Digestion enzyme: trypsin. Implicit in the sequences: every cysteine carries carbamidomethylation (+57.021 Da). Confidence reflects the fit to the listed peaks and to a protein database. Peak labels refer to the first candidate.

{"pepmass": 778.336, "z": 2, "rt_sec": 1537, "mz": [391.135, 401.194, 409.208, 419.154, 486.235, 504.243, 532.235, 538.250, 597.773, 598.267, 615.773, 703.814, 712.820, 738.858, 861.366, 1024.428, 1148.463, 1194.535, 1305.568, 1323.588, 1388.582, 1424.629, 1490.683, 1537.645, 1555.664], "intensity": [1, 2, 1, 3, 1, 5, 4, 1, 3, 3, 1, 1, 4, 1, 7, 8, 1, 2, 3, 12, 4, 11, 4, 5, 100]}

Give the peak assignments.
y3 +FDK 409.21
y4 +E 538.25
y7 +DHA 861.37
y8 +Y 1024.43
y10 +GI 1194.54
y10²⁺ 597.77
y11 +E 1323.59
y12 +T 1424.63
y12²⁺ 712.82
b4 419.15
b5 +I 532.24
y11-H2O 1305.57
y12-H2O²⁺ 703.81
a5 504.24
parent 1555.66

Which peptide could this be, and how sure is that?
MTEGIYDHAEFDK - 99%